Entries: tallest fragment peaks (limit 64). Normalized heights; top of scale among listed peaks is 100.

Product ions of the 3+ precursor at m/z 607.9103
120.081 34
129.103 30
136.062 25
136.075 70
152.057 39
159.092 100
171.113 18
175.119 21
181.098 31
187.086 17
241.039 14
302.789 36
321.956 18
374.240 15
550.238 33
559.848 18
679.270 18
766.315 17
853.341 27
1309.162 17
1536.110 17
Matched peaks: 175.119 (y1 +R); 550.238 (y4 +C[+57.0215]TN); 679.270 (y5 +E); 766.315 (y6 +S); 853.341 (y7 +S); 136.075 (Y immonium); 159.092 (W immonium)
Candidates:
- GDWVYC[+57.0215]STSSEC[+57.0215]TNR (prob. 90%)
PTMs: carbamidomethylation on C6 and carbamidomethylation on C12 | Elemental formula: C73H108N22O29S2 | Error: -0.2 ppm | Intensity explained: 46% | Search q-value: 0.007 | Measured neutral mass: 1820.709 Da | Stretches of unproven order: G1-T8, C12-N14

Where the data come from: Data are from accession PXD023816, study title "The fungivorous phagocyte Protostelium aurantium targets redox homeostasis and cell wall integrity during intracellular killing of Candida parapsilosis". The study's record names Lodderomyces parapsilosis and Planoprotostelium fungivorum. Sample details: material: amoeba trophozoite cytoplasmic granules; medium: 2 mM phosphate buffer with Candida parapsilosis as food; extract: 2% acetic acid extract of membrane pellet, 10 kDa concentrated. Enzyme: trypsin. Which instrument? Q Exactive HF.